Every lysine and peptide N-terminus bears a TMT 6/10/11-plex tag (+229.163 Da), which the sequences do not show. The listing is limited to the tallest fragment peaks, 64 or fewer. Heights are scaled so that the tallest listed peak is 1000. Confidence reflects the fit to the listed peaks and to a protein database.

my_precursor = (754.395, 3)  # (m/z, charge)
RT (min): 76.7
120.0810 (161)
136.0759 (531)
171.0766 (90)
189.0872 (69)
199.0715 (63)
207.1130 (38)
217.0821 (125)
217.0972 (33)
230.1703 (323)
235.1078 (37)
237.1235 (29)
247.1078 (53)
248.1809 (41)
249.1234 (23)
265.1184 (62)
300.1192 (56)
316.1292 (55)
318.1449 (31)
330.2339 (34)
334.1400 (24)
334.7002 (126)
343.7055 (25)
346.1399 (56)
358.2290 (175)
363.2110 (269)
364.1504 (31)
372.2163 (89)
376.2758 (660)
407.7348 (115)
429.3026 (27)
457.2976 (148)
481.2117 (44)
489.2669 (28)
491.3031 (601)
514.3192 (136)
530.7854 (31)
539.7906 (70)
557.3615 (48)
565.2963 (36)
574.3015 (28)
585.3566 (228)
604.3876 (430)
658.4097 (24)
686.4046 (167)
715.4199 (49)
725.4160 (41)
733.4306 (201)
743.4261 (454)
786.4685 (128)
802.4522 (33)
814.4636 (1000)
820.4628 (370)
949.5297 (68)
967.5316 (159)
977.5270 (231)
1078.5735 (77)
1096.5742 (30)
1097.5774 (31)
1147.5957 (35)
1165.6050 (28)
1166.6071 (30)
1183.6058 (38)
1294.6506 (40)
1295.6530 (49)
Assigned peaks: 376.2758 y1, 491.3031 y2, 604.3876 y3, 733.4306 y4, 820.4628 y5, 967.5316 y6, 1096.5742 y7, 1183.6058 y8, 358.2290 b1, 457.2976 b2, 514.3192 b3, 585.3566 b4, 686.4046 b5, 743.4261 b6, 814.4636 b7, 977.5270 b8, 1078.5735 b9, 1165.6050 b10, 1294.6506 b11, 715.4199 y4-H2O, 802.4522 y5-H2O, 949.5297 y6-H2O, 539.7906 y7-H2O++, 725.4160 b6-H2O, 1147.5957 b10-H2O, 330.2339 a1, 429.3026 a2, 557.3615 a4, 658.4097 a5, 786.4685 a7, 171.0766 internal-TS-H2O, 189.0872 internal-TS, 199.0715 internal-SE-H2O, 207.1130 internal-AY-CO, 217.0821 internal-SE, 235.1078 internal-AY, 237.1235 internal-YT-CO, 247.1078 internal-YT-H2O, 265.1184 internal-YT, 346.1399 internal-SEF-H2O, 364.1504 internal-SEF, 120.0810 imm. F, 136.0759 imm. Y, 230.1703 tag ion, 1097.5774 y7 isotope, 1166.6071 b10 isotope, 1295.6530 b11 isotope
Best candidate: QVGATGAYTSEFSELDK
Estimated probability: 99%
Chemical formula: C94[13C]8H159N21[15N]2O34
Share of listed intensity explained: 88%
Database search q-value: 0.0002
Neutral mass: 2260.163 Da
Order taken from the database: none

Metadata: The sample comes from Drosophila melanogaster. Sample conditions: run type: fraction series; strain: w1118; material: thorax (skeletal muscle), male; mixed conditions: age 1 week and 8 weeks; fraction: 9. Digested with trypsin. Fragmentation was carried out by HCD, with Orbitrap Fusion as the instrument.